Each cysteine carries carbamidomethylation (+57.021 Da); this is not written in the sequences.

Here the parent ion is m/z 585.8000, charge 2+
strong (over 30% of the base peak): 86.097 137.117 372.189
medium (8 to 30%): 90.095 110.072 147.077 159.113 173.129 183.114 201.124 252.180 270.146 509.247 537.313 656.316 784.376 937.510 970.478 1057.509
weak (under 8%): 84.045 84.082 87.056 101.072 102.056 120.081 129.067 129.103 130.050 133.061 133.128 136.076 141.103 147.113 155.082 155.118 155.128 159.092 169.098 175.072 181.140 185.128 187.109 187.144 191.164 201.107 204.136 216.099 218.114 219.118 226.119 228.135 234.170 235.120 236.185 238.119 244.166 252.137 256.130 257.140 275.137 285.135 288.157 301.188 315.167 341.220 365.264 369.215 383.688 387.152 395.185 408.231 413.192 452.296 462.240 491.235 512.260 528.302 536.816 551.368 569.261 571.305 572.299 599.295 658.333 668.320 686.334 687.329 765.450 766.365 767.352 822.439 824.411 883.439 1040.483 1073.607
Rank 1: ISSVQFHPGAQ (confidence 99%)
Modified residues: none; Monoisotopic mass: 1169.5829 Da; Protein: U3 small nucleolar RNA-associated protein 18 homolog (UTP18, Q9Y5J1); Measured neutral mass: 1169.585 Da; Residues whose order the peaks leave open: none
Peak identities: immonium Q-NH3 84.045; immonium L/I 86.097; immonium Q 101.072; immonium H 110.072; immonium F 120.081; y1-H2O 129.067; y1-NH3 130.050; y1 147.077; PG internal 155.082; SV-CO internal 159.113; SV-H2O internal 169.098; a2 173.129; SS internal 175.072; b2-H2O 183.114; SV internal 187.109; b2 201.124; y2 218.114; PGA internal 226.119; VQ internal 228.135; HP internal 235.120; FH-CO internal 257.140; b3-H2O 270.146; y3 275.137; FH internal 285.135; b3 288.157; SVQ internal 315.167; b4-H2O 369.215; y4 372.189; QFH internal 413.192; y5 509.247; VQFH internal 512.260; y6 656.316; y7-NH3 767.352; y7 784.376; y8 883.439; y9 970.478; y10-NH3 1040.483; y10 1057.509

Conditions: Species of origin: Homo sapiens. Experimental condition: material: cultured cells; fraction: HILIC fraction 10. MS2 fragmentation method: HCD.